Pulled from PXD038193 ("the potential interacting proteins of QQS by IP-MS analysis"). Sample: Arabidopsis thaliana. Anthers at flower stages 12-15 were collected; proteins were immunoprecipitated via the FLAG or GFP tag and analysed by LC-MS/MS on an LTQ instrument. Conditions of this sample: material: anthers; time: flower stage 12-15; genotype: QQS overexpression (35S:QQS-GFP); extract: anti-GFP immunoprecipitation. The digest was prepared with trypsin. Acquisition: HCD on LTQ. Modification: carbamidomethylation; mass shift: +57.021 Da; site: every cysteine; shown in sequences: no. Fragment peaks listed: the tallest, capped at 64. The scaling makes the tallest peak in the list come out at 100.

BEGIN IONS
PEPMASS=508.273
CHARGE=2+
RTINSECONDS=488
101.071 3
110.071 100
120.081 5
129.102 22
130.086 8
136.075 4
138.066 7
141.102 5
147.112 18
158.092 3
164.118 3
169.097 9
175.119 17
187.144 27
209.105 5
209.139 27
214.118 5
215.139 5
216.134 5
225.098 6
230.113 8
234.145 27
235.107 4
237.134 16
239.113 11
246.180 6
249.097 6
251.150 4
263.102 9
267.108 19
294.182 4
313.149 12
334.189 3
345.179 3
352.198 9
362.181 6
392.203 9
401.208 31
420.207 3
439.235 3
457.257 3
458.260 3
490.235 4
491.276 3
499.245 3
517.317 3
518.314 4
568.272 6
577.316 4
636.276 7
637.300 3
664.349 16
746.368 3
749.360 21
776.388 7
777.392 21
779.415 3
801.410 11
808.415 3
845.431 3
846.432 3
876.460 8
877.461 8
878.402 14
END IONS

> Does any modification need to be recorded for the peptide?
Nope.

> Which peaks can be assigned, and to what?
147.112 -> y1 +K; 234.145 -> y2 +S; 577.316 -> y5 +TLE; 664.349 -> y6 +S; 801.410 -> y7 +H; 401.208 -> y7++; 215.139 -> b2 +TL; 352.198 -> b3 +H; 439.235 -> b4 +S; 129.102 -> y1-H2O; 130.086 -> y1-NH3; 216.134 -> y2-H2O; 345.179 -> y3-H2O; 458.260 -> y4-H2O; 392.203 -> y7-H2O++; 334.189 -> b3-H2O; 187.144 -> a2; 225.098 -> HS internal; 251.150 -> LH internal; 110.071 -> imm. H

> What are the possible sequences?
  TLHSTLESK (very strong, 99%)